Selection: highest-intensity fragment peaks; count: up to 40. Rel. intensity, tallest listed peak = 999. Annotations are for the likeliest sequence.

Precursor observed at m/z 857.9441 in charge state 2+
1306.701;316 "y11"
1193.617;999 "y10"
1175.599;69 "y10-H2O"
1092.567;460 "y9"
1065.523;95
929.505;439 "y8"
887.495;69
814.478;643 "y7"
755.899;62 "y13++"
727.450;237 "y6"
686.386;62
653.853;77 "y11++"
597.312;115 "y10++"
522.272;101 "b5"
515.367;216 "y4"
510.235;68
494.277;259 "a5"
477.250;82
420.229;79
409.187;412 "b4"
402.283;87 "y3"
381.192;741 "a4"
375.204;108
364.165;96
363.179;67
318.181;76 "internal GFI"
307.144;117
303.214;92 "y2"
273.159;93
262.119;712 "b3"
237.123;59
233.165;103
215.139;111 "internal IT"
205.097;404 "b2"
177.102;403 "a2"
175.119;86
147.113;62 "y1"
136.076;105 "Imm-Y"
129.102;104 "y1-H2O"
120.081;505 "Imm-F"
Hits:
* GFGFITYDSPDIVRK	0.99
Chemical formula: C80H119N19O23
Intensity explained: 87%
Backbone bonds with an ion: 12 of 14
Protein match: RNA-binding protein, putative (Esi_0208_0011, D7FQT7)
Protein positions: 217-231
Species: Ectocarpus siliculosus
Neutral mass: 1713.874 Da

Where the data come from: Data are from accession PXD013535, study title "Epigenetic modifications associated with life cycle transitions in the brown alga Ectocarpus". Taxon: Ectocarpus siliculosus. Conditions of this sample: strain: Ec32; material: histones from isolated nuclei; extract: acid-extracted histones, SDS-PAGE gel band, protease digest. Peptides were generated by digestion with trypsin. Spectra from Q Exactive HF-X, fragmentation method HCD.